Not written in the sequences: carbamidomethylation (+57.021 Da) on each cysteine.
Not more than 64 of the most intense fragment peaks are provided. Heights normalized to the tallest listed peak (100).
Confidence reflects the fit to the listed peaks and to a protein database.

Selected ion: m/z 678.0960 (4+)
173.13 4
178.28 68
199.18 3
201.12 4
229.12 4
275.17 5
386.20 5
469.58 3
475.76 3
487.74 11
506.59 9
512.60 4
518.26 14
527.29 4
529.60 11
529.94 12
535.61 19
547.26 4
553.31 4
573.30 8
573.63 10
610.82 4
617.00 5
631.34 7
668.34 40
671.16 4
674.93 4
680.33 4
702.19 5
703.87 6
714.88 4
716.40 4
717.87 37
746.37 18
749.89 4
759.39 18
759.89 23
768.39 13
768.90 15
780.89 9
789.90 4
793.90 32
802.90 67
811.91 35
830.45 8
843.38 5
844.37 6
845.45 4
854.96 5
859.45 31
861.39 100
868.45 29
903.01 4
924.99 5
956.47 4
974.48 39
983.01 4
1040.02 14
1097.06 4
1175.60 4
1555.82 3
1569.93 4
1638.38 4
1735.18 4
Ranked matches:
1. RAPTTLQLSHDDVTSLIDDLNEQK | confident, 99%
PTMs: none
Precursor error: -2.5 ppm
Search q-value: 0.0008
Source protein: Anaphase-promoting complex subunit CDC26 (CDC26, P14724)
Measured neutral mass: 2708.355 Da
Fragment matches:
m/z 173.13: LS-CO internal
m/z 201.12: LS internal
m/z 229.12: ID internal
m/z 275.17: y2
m/z 386.20: y3-H2O
m/z 487.74: y8²⁺
m/z 512.60: b14³⁺
m/z 518.26: y4
m/z 527.29: b5
m/z 553.31: b10²⁺
m/z 610.82: b11²⁺
m/z 617.00: b17³⁺
m/z 631.34: y5
m/z 668.34: b12²⁺
m/z 717.87: b13²⁺
m/z 746.37: y6
m/z 759.39: b14-H2O²⁺
m/z 759.89: b14-H2O²⁺ isotope
m/z 768.39: b14²⁺
m/z 768.90: b14²⁺ isotope
m/z 802.90: b15-H2O²⁺
m/z 811.91: b15²⁺
m/z 843.38: y7-H2O
m/z 844.37: y7-NH3
m/z 859.45: b16-H2O²⁺
m/z 861.39: y7
m/z 868.45: b16²⁺
m/z 924.99: b17²⁺
m/z 956.47: y8-H2O
m/z 974.48: y8
m/z 1040.02: b19²⁺

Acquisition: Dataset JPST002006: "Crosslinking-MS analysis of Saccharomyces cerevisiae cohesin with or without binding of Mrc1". Organism(s): Saccharomyces cerevisiae. Digestion of the proteins employed trypsin. Spectra were acquired on Orbitrap Fusion Lumos.